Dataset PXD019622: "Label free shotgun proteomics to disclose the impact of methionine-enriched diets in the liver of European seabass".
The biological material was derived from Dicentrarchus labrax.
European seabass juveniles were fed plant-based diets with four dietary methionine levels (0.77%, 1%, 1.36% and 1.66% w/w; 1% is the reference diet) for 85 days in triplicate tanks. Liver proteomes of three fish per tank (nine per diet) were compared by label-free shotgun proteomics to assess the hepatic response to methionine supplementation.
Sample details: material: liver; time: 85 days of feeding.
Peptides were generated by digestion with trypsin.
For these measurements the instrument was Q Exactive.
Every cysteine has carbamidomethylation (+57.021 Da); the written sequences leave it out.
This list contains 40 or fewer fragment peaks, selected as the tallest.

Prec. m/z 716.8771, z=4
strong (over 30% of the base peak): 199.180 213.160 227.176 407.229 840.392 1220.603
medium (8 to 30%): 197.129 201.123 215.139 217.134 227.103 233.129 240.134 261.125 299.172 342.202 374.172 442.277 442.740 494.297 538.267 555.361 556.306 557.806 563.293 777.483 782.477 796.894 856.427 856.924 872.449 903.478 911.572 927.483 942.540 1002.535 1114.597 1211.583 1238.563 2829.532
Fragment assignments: 407.229 = y3 +PYK, 538.267 = y4 +M, 840.392 = y8, 856.427 = y15²⁺, 227.176 = b2 +LL, 782.477 = b7, 261.125 = y4-NH3²⁺, 199.180 = a2, 227.103 = internal EP, 299.172 = internal LAN, 374.172 = internal EPF, 856.924 = y15²⁺ iso1
Peptide matches:
* LLANLKEIEEPFEKEQIGSSAMPYK (90%)
Elemental formula: C129H206N30O41S | Precursor mass error: +4.0 ppm | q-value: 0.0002 | Stretches of unproven order: A3-E7, I8-E10, P11-I17, G18-A21, P23-K25